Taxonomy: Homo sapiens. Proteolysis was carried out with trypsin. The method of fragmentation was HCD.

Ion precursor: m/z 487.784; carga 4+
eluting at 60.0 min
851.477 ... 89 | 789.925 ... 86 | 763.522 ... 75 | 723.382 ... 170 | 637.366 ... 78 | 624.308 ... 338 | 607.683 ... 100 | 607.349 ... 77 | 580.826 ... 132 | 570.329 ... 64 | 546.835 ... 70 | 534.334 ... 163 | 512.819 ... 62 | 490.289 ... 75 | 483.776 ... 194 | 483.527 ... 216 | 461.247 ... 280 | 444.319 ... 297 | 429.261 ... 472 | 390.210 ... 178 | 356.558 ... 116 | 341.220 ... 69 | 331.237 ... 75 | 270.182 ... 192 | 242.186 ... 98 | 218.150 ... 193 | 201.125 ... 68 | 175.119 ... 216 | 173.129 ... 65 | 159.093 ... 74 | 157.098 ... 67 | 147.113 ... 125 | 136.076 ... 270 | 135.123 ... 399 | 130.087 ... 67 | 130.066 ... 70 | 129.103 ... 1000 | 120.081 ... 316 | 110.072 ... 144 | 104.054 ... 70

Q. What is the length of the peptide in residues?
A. The peptide is 16 residues long.

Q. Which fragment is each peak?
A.
ion	m/z
immonium Y	136.076
immonium W	159.093
y(1)	175.119
b(2)	242.186
y(3)	390.210
y(4)	461.247
prec-NH3⁴⁺	483.527
prec-NH3⁴⁺ isotope	483.776
y(8)²⁺	490.289
y(9)²⁺	546.835
y(15)³⁺	607.349
y(15)³⁺ isotope	607.683
y(5)	624.308
y(6)	723.382
y(13)²⁺	789.925
y(7)	851.477

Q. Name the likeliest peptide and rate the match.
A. KLKAWNDIKKVYASQR
Posterior probability: 99%

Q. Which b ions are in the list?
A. b2.